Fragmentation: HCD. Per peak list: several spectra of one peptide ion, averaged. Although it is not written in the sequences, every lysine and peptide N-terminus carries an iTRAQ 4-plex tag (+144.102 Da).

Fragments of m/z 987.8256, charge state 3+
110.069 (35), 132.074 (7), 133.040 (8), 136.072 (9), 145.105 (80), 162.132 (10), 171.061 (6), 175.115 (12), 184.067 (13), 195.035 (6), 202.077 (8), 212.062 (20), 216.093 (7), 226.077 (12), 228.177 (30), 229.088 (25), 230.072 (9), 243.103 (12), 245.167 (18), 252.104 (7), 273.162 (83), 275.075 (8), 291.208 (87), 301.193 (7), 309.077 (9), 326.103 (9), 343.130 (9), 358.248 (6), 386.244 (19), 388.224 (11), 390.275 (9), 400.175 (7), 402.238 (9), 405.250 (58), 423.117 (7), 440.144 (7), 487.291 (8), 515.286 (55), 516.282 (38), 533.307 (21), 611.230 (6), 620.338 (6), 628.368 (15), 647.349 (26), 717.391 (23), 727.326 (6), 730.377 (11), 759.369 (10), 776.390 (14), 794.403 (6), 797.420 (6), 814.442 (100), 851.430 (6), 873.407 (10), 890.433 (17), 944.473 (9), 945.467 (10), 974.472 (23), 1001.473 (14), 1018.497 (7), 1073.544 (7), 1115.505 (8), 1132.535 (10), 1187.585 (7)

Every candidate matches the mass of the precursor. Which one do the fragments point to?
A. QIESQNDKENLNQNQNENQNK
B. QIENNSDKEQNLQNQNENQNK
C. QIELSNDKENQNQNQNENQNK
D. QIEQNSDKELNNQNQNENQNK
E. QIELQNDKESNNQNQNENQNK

QIELSNDKENQNQNQNENQNK, option C. Looking at matched b and y ions, we get 14 for A, 13 for B, 17 for C, 13 for D and 14 for E.

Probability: 0.99
Fragment matches: [(291.208, "y(1) +K"), (405.250, "y(2) +N"), (533.307, "y(3) +Q"), (647.349, "y(4) +N"), (776.390, "y(5) +E"), (890.433, "y(6) +N"), (1018.497, "y(7) +Q"), (1132.535, "y(8) +N"), (873.407, "y(13)^2"), (273.162, "b(1) +Q"), (386.244, "b(2) +I"), (515.286, "b(3) +E"), (628.368, "b(4) +L"), (944.473, "b(7) +SND"), (730.377, "b(10)^2 +KEN"), (794.403, "b(11)^2 +Q"), (851.430, "b(12)^2 +N"), (388.224, "y(2)-17"), (516.282, "y(3)-17"), (759.369, "y(5)-17"), (1001.473, "y(7)-17"), (1115.505, "y(8)-17"), (245.167, "a(1)"), (358.248, "a(2)"), (487.291, "a(3)"), (184.067, "internal-SN-18"), (202.077, "internal-SN"), (230.072, "internal-ND"), (243.103, "internal-NQ"), (402.238, "internal-KE"), (145.105, "whole tag"), (945.467, "b(7)+i")]